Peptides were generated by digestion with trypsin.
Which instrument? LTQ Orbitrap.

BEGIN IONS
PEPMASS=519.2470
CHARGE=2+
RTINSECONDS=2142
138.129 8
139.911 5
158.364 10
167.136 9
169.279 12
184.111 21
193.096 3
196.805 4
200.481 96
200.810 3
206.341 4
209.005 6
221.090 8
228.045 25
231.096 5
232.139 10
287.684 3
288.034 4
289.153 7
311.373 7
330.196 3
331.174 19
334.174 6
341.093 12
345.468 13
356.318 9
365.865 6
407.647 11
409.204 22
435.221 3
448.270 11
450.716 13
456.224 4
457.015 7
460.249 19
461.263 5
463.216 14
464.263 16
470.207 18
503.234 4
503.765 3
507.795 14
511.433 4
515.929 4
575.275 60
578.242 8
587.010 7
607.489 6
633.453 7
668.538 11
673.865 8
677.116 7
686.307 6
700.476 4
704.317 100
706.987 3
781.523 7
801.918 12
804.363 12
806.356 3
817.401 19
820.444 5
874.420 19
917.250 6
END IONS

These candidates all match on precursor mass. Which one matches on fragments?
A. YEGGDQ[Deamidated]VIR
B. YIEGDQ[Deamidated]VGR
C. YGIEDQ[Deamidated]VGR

It's C: YGIEDQ[Deamidated]VGR. b and y ions matched: 1 for A, 7 for B and 12 for C.

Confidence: confident
Ions assigned:
232.139 → y2 +GR
460.249 → y4 +Q[Deamidated]V
575.275 → y5 +D
704.317 → y6 +E
817.401 → y7 +I
409.204 → y7^2
874.420 → y8 +G
221.090 → b2 +YG
334.174 → b3 +I
463.216 → b4 +E
578.242 → b5 +D
806.356 → b7 +Q[Deamidated]V
686.307 → y6-18
193.096 → a2
435.221 → a4